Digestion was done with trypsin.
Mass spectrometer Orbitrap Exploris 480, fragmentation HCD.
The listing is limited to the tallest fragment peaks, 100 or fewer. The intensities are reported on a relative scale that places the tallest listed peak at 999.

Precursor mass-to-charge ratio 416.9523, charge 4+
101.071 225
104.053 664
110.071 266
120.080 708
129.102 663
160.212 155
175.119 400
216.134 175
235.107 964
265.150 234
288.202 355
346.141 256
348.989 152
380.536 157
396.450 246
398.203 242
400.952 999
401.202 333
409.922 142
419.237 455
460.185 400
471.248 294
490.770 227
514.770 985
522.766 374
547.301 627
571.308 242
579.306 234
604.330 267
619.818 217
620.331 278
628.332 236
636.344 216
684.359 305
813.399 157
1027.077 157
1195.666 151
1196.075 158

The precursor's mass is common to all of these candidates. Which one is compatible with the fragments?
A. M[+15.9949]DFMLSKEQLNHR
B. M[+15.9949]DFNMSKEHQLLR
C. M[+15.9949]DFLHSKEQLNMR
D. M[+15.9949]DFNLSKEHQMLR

M[+15.9949]DFNLSKEHQMLR, choice D.

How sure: 99%
Assignments: 175.12 -> y1, 288.20 -> y2, 419.24 -> y3, 547.30 -> y4, 684.36 -> y5, 813.40 -> y6, 471.25 -> y7²⁺, 514.77 -> y8²⁺, 571.31 -> y9²⁺, 628.33 -> y10²⁺, 398.20 -> y6-H2O²⁺, 619.82 -> y10-NH3²⁺, 346.14 -> b3-CH4SO, 460.19 -> b4-CH4SO, 400.95 -> parent-CH4SO⁴⁺, 216.13 -> internal SK, 101.07 -> Q immonium, 104.05 -> M immonium, 110.07 -> H immonium, 120.08 -> F immonium, 401.20 -> parent-CH4SO⁴⁺ isotope